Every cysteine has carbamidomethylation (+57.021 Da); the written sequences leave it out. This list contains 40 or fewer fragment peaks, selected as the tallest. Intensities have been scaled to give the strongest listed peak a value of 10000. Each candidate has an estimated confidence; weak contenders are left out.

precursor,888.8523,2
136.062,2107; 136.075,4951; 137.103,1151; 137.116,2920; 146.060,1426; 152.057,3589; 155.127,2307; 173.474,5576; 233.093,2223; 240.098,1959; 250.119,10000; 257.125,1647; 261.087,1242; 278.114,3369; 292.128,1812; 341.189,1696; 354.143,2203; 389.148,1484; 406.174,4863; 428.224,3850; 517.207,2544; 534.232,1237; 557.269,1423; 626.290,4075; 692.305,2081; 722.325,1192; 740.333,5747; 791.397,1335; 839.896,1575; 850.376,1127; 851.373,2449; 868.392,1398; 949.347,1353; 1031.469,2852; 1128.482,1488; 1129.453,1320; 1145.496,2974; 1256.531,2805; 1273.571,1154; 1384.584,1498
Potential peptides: {"NYQQNYQNS[Phospho]ESGEK[Label:13C(6)15N(2)]": "secure"}
Precursor error: +1.2 ppm | Intensity explained: 60% | Source protein: Y-box-binding protein 1 (YBX1, P67809) | Position in protein: 157-170 | Organism: Homo sapiens | Residues whose order the peaks leave open: N1-Y2, N5-S9, G12-E13
Matched peaks: 136.075 = imm. Y | 137.116 = y1-H2O | 155.127 = y1 | 250.119 = a2 | 257.125 = int(QQ) | 261.087 = b2-NH3 | 278.114 = b2 | 292.128 = int(YQ) | 341.189 = y3 | 389.148 = b3-NH3 | 406.174 = b3 | 428.224 = y4 | 517.207 = b4-NH3 | 534.232 = b4 | 557.269 = y5 | 626.290 = y6-H3PO4 | 740.333 = y7-H3PO4 | 868.392 = y8-H3PO4 | 949.347 = y8-NH3 | 1145.496 = y10-H3PO4

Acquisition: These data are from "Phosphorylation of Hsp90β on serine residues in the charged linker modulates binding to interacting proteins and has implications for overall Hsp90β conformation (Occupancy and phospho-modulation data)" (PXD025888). The sample was obtained from Homo sapiens. The spectra were recorded on Orbitrap Fusion.